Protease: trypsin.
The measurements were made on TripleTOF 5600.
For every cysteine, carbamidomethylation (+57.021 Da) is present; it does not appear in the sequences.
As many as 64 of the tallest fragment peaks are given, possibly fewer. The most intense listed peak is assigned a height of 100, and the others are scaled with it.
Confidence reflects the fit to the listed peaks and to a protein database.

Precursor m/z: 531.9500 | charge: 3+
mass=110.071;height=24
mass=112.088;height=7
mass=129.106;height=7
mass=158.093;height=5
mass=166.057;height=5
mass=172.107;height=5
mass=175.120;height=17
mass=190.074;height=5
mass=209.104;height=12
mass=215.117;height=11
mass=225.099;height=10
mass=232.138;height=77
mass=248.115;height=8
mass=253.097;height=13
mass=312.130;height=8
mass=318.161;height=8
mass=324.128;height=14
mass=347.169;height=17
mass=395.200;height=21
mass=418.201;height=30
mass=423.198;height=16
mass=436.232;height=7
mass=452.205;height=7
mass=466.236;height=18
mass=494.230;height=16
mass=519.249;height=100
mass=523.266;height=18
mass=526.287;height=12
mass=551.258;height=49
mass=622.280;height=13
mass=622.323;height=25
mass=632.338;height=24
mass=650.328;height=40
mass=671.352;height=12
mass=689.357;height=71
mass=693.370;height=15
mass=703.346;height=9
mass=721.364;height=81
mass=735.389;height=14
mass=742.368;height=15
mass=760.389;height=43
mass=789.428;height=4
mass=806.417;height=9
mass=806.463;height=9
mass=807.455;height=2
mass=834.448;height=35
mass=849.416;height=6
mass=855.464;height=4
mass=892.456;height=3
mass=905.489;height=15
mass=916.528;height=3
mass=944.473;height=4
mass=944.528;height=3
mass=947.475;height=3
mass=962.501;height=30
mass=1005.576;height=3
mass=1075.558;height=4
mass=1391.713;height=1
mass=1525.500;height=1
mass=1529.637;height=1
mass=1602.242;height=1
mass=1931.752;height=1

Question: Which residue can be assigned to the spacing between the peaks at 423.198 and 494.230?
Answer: That is a gap of 71.032, so it matches alanine (A) (residue mass 71.037).

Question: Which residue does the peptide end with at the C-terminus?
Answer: Residue: arginine (R).

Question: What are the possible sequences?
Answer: VADHAGVALAGLTADGR
Reliability: 0.99
Next best: none close

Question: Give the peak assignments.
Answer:
m/z 175.120: y1
m/z 232.138: y2
m/z 347.169: y3
m/z 418.201: y4
m/z 519.249: y5
m/z 632.338: y6
m/z 689.357: y7
m/z 760.389: y8
m/z 944.528: y10
m/z 423.198: b4
m/z 494.230: b5
m/z 551.258: b6
m/z 650.328: b7
m/z 721.364: b8
m/z 834.448: b9
m/z 905.489: b10
m/z 962.501: b11
m/z 158.093: y1-NH3
m/z 215.117: y2-NH3
m/z 671.352: y7-H2O
m/z 855.464: y9-H2O
m/z 703.346: b8-H2O
m/z 523.266: a6
m/z 693.370: a8
m/z 209.104: int. HA
m/z 324.128: int. ADH
m/z 110.071: Imm-H
m/z 112.088: Imm-R-NH3

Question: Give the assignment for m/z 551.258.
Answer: At m/z 551.258 the ion is b6, which denotes the first 6 residues (VADHAG), charge 1+.

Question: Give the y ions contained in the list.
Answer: y1, y2, y3, y4, y5, y6, y7, y8 and y10.